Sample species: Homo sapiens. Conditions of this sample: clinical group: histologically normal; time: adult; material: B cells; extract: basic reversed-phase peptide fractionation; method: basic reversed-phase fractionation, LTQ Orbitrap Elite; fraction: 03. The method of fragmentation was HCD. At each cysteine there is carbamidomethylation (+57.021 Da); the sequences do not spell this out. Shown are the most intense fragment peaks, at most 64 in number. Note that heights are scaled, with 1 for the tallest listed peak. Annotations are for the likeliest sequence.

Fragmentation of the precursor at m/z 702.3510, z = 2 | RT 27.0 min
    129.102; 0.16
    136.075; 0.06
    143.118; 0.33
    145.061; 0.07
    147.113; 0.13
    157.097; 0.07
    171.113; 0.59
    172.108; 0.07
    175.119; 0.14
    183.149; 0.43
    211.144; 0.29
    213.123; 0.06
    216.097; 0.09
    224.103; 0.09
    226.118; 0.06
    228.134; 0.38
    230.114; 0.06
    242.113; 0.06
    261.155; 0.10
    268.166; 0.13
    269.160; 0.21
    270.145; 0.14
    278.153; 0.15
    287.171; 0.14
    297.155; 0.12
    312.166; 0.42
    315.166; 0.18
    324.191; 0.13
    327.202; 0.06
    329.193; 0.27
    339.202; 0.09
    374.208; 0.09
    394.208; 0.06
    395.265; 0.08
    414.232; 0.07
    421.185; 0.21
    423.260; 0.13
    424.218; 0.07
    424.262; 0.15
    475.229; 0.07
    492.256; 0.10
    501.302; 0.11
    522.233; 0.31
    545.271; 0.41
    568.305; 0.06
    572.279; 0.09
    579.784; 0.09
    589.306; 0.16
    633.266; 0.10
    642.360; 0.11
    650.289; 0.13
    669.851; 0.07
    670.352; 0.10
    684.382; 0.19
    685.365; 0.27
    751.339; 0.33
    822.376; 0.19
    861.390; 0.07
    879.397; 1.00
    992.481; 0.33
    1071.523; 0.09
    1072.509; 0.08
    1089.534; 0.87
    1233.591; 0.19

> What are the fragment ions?
mz,ion
129.102,y1-H2O
143.118,a2
145.061,internal-GS
147.113,y1
171.113,b2
183.149,internal-PL-CO
211.144,internal-PL
216.097,internal-AGS
224.103,internal-GSP-H2O
228.134,b3
230.114,internal-TQ
242.113,internal-GSP
261.155,y2
268.166,internal-PLG
287.171,a4
297.155,b4-H2O
315.166,b4
339.202,internal-PLGA
394.208,b5-H2O
421.185,y3
522.233,y4
545.271,y10^2
568.305,internal-PLGATQ
579.784,y11-H2O^2
633.266,y5-NH3
650.289,y5
751.339,y6
822.376,y7
861.390,y8-H2O
879.397,y8
992.481,y9
1071.523,y10-H2O
1072.509,y10-NH3
1089.534,y10
1233.591,y12

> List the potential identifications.
VAGSPLGATQTCNK
Confidence: very high, 99%

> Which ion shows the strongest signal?
The annotation at m/z 879.397 is y8, which stands for the last 8 residues (GATQTCNK), charge 1+.

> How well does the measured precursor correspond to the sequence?
m/z calculated: 702.3510. Resulting error: 0.0 ppm.

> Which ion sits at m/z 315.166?
The ion observed at m/z 315.166 is b4. It represents the first 4 residues (VAGS), charge 1+.

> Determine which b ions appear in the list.
b2, b3 and b4.